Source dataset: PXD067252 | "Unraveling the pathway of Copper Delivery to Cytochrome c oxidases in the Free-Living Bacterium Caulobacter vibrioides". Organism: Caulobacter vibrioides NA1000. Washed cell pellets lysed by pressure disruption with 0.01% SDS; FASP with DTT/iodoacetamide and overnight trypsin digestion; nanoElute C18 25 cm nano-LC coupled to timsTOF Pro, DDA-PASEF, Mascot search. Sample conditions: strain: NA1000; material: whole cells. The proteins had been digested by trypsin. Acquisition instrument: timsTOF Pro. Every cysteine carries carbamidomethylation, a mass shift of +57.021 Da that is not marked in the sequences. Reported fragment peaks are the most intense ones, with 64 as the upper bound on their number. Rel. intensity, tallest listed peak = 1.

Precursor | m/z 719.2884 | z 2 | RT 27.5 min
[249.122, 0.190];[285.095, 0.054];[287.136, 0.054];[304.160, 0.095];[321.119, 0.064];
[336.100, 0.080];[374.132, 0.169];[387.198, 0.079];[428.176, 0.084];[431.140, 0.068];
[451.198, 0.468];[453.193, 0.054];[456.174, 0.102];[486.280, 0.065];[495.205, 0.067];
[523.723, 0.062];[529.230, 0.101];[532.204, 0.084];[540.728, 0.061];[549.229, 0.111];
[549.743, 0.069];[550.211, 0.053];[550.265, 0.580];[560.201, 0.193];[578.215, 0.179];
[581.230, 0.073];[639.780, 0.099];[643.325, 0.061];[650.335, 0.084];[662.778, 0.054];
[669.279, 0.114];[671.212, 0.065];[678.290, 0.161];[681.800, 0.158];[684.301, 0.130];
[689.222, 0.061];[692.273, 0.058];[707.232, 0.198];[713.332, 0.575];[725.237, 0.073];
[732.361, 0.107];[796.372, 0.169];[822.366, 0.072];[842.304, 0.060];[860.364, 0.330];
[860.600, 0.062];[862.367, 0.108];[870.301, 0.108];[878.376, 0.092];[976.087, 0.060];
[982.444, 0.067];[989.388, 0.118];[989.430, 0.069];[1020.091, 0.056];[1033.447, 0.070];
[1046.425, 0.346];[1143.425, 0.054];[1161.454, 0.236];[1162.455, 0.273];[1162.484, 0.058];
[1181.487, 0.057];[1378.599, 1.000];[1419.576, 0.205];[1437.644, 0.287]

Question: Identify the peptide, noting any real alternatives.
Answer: EFDGEM(+15.99)YVM(+15.99)ER, firm

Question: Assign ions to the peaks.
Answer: 249.122 [a2] | 287.136 [y2-NH3] | 304.160 [y2] | 374.132 [b3-H2O] | 387.198 [y3-CH4SO] | 451.198 [y3] | 495.205 [y7++] | 523.723 [y8++] | 549.229 [y9-CH4SO++] | 550.211 [a5] | 550.265 [y4] | 560.201 [b5-H2O] | 578.215 [b5] | 581.230 [y9++] | 707.232 [b6-H2O] | 713.332 [y5] | 725.237 [b6] | 860.364 [y6] | 870.301 [b7-H2O] | 1046.425 [y8] | 1143.425 [y9-H2O] | 1161.454 [y9] | 1162.455 [y9 isotope]

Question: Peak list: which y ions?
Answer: y2, y3, y4, y5, y6, y7, y8 and y9.